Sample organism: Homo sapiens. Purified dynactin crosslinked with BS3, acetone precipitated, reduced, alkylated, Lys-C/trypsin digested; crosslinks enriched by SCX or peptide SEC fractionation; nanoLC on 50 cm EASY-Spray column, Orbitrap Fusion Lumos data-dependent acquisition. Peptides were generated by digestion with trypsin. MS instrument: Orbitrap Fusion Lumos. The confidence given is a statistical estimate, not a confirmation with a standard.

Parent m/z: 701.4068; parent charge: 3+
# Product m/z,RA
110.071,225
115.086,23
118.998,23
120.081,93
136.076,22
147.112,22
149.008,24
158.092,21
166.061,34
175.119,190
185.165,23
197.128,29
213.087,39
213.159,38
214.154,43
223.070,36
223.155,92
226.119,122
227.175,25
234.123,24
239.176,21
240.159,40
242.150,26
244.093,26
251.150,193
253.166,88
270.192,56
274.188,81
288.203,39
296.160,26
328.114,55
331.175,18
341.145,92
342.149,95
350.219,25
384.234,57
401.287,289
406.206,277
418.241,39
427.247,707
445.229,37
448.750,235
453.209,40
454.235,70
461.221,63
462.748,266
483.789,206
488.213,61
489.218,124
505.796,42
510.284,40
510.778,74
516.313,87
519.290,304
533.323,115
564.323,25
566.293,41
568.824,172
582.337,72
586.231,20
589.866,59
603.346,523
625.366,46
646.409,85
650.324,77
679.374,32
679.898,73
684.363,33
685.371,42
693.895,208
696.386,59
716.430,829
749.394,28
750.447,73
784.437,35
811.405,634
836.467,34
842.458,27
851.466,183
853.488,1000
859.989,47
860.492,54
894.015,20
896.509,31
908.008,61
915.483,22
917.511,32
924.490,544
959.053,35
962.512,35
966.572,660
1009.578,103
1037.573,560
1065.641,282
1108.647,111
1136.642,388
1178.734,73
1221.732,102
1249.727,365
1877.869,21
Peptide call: LRNPTNDLLVLHLSDLIR
Est. probability: 0.99
Elemental formula: C93H160N28O27
Matched intensity: 83%
Bond coverage: 14 of 17
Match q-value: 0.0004
Source protein: HEAT repeat-containing protein 5B (HEATR5B, Q9P2D3)
Location: 1280-1297
Ion assignments: 175.12 is y(1), 288.20 is y(2), 401.29 is y(3), 516.31 is y(4), 603.35 is y(5), 716.43 is y(6), 853.49 is y(7), 427.25 is y(7)^2, 966.57 is y(8), 483.79 is y(8)^2, 1065.64 is y(9), 533.32 is y(9)^2, 1178.73 is y(10), 589.87 is y(10)^2, 646.41 is y(11)^2, 859.99 is y(15)^2, 270.19 is b(2), 384.23 is b(3), 582.34 is b(5), 811.41 is b(7), 406.21 is b(7)^2, 924.49 is b(8), 462.75 is b(8)^2, 1037.57 is b(9), 519.29 is b(9)^2, 1136.64 is b(10), 568.82 is b(10)^2, 1249.73 is b(11), 625.37 is b(11)^2, 693.90 is b(12)^2, 851.47 is b(15)^2, 908.01 is b(16)^2, 158.09 is y(1)-NH3, 836.47 is y(7)-NH3, 418.24 is y(7)-H2O^2, 253.17 is b(2)-NH3, 564.32 is b(5)-H2O, 454.24 is b(8)-NH3^2, 510.28 is b(9)-H2O^2, 510.78 is b(9)-NH3^2, 842.46 is b(15)-H2O^2, 1009.58 is a(9), 1108.65 is a(10), 1221.73 is a(11), 185.17 is LV-CO internal, 213.16 is LV internal, 223.16 is LH-CO internal, 227.18 is LL internal, 251.15 is LH internal, 350.22 is VLH internal, 453.21 is HLSD internal, 110.07 is imm H, 860.49 is y(15)^2 13C